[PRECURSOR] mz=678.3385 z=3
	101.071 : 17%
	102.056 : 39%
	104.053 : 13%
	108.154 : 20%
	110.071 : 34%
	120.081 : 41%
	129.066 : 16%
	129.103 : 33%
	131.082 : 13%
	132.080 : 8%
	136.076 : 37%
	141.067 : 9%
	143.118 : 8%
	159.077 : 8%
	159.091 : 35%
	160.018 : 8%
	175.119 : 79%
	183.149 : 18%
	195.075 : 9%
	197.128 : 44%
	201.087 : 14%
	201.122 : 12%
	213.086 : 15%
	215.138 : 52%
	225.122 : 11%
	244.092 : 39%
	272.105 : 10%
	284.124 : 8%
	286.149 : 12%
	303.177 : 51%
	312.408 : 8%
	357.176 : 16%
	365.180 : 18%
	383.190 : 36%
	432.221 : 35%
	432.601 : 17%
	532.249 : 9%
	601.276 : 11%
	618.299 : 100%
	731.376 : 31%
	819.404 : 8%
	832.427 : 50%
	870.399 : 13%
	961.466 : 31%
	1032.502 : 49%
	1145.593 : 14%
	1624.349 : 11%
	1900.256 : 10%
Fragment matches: 101.071 is immonium Q | 102.056 is a1 | 104.053 is immonium M | 131.082 is internal-GT-CO | 141.067 is internal-GT-H2O | 159.077 is internal-GT | 159.091 is immonium W | 175.119 is y1 | 201.087 is internal-AE | 215.138 is a2 | 225.122 is b2-H2O | 244.092 is internal-DQ | 286.149 is y2-NH3 | 303.177 is y2 | 357.176 is internal-IDQ | 383.190 is b4-H2O | 432.221 is y3 | 532.249 is b5 | 601.276 is y4-NH3 | 618.299 is y4 | 731.376 is y5 | 832.427 is y6 | 870.399 is b8-H2O | 961.466 is y7 | 1032.502 is y8 | 1145.593 is y9
Proposed peptide: EIGTMIDQIAETLWEQR - 0.99
Elemental formula: C88H141N23O30S; Calculated monoisotopic mass: 2031.9935 Da; Precursor error: +0.1 ppm; Intensity explained: 67%; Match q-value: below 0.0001; Protein match: GB1/RHD3-type G domain-containing protein (Atl2, Q8BYP9)

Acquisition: The sample was obtained from Mus musculus. Experimental condition: strain: C57BL/6J; material: hippocampus; time: 7 days after status epilepticus induction. The digest was prepared with trypsin. The mass spectrometer was Q Exactive.